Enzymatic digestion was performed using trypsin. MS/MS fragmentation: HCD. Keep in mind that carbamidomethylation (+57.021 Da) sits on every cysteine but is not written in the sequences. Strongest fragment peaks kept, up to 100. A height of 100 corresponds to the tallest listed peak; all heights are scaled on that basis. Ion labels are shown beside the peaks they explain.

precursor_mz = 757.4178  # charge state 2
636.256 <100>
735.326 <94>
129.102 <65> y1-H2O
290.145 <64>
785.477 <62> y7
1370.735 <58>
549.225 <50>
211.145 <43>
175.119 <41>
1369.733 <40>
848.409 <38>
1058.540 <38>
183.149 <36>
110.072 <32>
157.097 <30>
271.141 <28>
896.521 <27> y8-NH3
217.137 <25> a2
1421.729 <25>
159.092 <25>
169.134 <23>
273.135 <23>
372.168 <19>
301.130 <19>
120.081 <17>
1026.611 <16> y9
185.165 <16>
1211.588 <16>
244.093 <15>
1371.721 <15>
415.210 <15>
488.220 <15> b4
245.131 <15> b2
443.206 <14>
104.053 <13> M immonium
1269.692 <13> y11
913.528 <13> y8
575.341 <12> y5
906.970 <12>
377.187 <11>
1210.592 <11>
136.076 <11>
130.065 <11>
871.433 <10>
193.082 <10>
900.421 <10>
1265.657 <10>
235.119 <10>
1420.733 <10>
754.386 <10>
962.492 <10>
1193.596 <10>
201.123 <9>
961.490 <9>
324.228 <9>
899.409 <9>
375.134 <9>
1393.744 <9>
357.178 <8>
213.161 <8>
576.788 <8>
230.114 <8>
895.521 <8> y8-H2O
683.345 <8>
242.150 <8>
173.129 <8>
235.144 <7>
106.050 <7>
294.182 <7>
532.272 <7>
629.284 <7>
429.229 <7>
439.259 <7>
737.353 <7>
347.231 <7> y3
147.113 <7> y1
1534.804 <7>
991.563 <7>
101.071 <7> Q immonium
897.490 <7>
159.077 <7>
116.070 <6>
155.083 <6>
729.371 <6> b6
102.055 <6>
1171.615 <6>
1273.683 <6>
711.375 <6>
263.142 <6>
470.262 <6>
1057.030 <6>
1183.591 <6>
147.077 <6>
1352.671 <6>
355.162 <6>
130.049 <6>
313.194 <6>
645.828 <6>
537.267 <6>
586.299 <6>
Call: LMDQIQPIIDSLK
Confidence: probable
Monoisotopic mass: 1512.8222 Da
Share of listed intensity explained: 18%
Bonds covered: 7 of 12
Observed mass: 1512.821 Da
Stretches of unproven order: L1-M2, D3-Q4, P7-I8, I9-D10, S11-L12